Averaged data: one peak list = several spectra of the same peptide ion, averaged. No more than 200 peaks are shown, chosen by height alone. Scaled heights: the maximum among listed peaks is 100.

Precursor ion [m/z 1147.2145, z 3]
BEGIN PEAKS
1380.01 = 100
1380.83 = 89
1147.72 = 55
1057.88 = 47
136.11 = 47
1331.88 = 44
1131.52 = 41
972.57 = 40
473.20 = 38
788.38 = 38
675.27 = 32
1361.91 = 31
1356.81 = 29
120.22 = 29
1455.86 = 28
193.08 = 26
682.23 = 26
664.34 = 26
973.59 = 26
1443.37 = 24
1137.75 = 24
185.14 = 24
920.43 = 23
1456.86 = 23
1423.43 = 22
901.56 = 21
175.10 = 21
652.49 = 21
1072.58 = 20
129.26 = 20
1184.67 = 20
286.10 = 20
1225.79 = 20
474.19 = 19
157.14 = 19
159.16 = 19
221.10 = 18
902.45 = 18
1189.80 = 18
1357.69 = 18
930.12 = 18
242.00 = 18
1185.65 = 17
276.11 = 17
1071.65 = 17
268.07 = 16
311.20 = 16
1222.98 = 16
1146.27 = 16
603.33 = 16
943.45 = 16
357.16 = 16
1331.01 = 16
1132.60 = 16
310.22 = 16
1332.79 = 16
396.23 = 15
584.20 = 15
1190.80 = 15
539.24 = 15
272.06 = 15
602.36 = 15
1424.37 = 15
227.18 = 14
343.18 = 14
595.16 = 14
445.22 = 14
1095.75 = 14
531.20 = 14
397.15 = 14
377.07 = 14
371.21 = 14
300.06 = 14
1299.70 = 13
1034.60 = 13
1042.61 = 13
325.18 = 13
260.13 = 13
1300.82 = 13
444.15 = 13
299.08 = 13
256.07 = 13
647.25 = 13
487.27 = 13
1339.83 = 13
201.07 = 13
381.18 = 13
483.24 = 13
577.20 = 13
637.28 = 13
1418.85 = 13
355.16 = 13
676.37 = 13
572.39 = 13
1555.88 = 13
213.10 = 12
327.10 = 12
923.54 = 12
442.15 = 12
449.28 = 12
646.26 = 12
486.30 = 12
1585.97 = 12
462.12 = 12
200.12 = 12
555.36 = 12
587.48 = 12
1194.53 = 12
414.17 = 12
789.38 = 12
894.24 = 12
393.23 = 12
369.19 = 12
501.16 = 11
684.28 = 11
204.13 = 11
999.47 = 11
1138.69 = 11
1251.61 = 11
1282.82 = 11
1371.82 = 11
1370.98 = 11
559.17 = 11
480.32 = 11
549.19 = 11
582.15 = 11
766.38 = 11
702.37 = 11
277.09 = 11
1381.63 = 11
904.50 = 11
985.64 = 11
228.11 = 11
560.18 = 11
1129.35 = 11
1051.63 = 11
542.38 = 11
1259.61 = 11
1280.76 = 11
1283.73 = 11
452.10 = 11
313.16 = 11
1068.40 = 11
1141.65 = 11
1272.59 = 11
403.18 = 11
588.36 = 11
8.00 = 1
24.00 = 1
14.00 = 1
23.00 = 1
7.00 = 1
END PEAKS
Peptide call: GYGDSDSPPDASSYTTFHVVGDLVALISDLGQR - 0.99
Molecular formula: C150H227N39O54 | Share of listed intensity explained: 32% | Backbone bonds with an ion: 17 of 32 | Order not fixed by the main ion series: G1-Y2, G3-D4, S5-D6, D10-A11, S12-V19, S28-D29, L30-Q32
Ion assignments: immonium F at 120.22 | immonium Y at 136.11 | y(1)-H2O at 157.14 | y(1) at 175.10 | a(2) at 193.08 | b(2) at 221.10 | b(3)-H2O at 260.13 | y(3)-NH3 at 343.18 | b(4) at 393.23 | b(5)-H2O at 462.12 | y(4) at 473.20 | b(6)-H2O at 577.20 | b(6) at 595.16 | y(6) at 675.27 | y(6) isotope at 676.37 | b(7) at 682.23 | y(7) at 788.38 | y(7) isotope at 789.38 | y(8) at 901.56 | y(9) at 972.57 | y(9) isotope at 973.59 | b(20)^2 at 1042.61 | y(10) at 1071.65 | y(11) at 1184.67 | y(11) isotope at 1185.65 | y(22)^2 at 1189.80 | y(24)^2 at 1282.82 | y(12) at 1299.70 | y(12) isotope at 1300.82 | y(13) at 1356.81 | y(13) isotope at 1357.69 | y(26)^2 at 1380.01 | y(27)^2 at 1423.43 | y(14) at 1455.86 | y(14) isotope at 1456.86

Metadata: The sample was taken from Zea mays. Peptide fragmentation: HCD. MS2 resolution: low (0.5 m/z tolerance).